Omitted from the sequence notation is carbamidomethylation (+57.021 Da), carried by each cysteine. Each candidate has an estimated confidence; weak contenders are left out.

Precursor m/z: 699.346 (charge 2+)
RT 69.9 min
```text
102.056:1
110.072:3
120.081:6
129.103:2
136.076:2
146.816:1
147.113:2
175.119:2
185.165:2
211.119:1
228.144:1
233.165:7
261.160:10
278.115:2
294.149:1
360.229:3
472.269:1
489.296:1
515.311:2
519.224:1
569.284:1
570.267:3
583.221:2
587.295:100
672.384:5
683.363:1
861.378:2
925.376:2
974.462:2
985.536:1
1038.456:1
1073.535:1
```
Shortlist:
* LFVINEVCEM[Oxidation]K (confidence 99%)
Mods: oxidation on M10 | Backbone bonds with an ion: 6 of 10 | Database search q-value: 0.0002 | From protein: Ribosome biogenesis protein BRX1 homolog (BRIX1, Q8TDN6) | Taxon: Homo sapiens | Precursor neutral mass: 1396.677 Da | Stretches of unproven order: L1-F2, N5-V7, C8-E9
Labelled peaks: 261.160 b2, 233.165 a2, 120.081 F immonium, 360.229 b3, 129.103 y1-H2O, 925.376 y7, 861.378 y7-CH4SO, 583.221 y4, 147.113 y1, 974.462 y8-CH4SO, 1038.456 y8, 519.224 y4-CH4SO, 1073.535 y9-CH4SO, 102.056 E immonium, 294.149 y2

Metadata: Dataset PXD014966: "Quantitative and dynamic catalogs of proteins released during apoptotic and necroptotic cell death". In terms of species, the sample is from Homo sapiens. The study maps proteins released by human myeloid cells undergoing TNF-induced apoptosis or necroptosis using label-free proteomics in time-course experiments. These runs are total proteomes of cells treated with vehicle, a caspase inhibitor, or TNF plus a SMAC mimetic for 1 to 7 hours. Experimental condition: time: 7 h; method: label-free. Cleavage enzyme: trypsin. Frag. method: HCD.